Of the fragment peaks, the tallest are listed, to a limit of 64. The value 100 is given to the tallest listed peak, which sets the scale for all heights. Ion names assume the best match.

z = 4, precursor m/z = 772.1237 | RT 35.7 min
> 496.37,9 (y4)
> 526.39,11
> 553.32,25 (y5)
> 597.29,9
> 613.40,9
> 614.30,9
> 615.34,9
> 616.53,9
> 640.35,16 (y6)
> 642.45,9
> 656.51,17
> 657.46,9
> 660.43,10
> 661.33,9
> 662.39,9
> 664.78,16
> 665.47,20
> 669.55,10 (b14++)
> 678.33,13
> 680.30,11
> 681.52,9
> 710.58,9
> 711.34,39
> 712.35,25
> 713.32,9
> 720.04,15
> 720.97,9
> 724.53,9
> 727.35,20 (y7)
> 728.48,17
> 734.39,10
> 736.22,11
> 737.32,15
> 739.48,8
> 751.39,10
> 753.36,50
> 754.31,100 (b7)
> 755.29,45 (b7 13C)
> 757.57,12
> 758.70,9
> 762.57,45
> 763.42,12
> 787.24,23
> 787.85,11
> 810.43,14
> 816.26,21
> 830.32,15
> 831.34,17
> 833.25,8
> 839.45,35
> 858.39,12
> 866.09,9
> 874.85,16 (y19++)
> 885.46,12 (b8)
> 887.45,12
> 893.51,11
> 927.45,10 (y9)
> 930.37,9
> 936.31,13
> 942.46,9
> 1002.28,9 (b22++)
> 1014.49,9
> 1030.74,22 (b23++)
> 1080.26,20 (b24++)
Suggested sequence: KPEQLASMPGGGAIGAAGGHQSGVEASSGSFSR
Posterior probability: 90%
Elemental formula: C128H205N41O46S; Calculated mass: 3084.4683 Da; Mass error: -0.8 ppm; Explained intensity: 30%; Backbone bonds with an ion: 10 of 32; Order not fixed by the main ion series: K1-S7, P9-I14, G15-S22, E25-A26, S30-R33

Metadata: The sample was sourced from Chlamydomonas reinhardtii. Sample conditions: run type: fraction series; material: whole cells; fraction: 50. The proteins were cleaved with trypsin. Method used for fragmentation: CID. MS2 resolution: low (0.5 m/z tolerance).